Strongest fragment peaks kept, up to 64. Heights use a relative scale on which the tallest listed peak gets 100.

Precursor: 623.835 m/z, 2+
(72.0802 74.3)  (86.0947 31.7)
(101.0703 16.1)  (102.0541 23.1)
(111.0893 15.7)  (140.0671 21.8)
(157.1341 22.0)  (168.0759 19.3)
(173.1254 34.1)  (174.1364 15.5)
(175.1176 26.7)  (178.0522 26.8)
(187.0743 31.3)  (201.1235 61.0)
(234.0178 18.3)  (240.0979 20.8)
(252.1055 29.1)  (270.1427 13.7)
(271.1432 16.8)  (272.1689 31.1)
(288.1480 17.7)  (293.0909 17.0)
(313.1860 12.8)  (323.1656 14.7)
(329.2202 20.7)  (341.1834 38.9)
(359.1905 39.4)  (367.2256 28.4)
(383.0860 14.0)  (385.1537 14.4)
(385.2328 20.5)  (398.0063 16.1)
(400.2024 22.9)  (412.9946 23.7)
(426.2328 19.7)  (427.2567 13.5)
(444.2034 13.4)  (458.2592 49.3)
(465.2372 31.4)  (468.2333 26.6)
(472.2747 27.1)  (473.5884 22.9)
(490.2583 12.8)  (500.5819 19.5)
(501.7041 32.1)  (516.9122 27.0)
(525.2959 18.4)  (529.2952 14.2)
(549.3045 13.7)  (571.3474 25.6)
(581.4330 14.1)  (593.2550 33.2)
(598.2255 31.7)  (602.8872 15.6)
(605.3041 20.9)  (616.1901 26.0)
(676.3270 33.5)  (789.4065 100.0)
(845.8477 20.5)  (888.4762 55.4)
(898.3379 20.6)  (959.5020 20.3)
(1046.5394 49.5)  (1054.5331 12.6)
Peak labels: y7 at 789.4065, imm. V at 72.0802, b2 at 201.1235, y8 at 888.4762, y10 at 1046.5394, b5 at 458.2592, b4 at 359.1905, b4-H2O at 341.1834, a2 at 173.1254, y6 at 676.3270, imm. L/I at 86.0947, y1 at 175.1176, b6 at 571.3474, y9 at 959.5020, b3-H2O at 270.1427, y4 at 490.2583, b11-H2O at 1054.5331
Sequences that fit:
1. VTSAVLADDLSR: secure, 99%
Chemical formula: C52H91N15O20
Theoretical neutral mass: 1245.6565 Da
Intensity explained: 41%
Cleavages seen: 7 of 11
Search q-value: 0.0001
Protein: Lysosomal dipeptide transporter MFSD1 (tp14, I3R609)
Protein positions: 33-44
Species: Haloferax mediterranei
Order taken from the database: V1-T2, A7-D8, D9-S11

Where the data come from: Organism(s): Haloferax mediterranei ATCC 33500. Experimental condition: strain: R-4 (ATCC 33500); material: membrane fraction (detergent micelles); genotype: wild type; treatment: anaerobic with 50 mM nitrate (denitrifying); time: 6 days anaerobic incubation; medium: 20% salt water with 0.5% yeast extract; extract: Triton X-100 solubilised membrane proteins; method: reversed-phase peptide LC, positive ESI QTOF, Auto MS/MS. Proteolytic enzyme: trypsin. Fragmentation used: CID.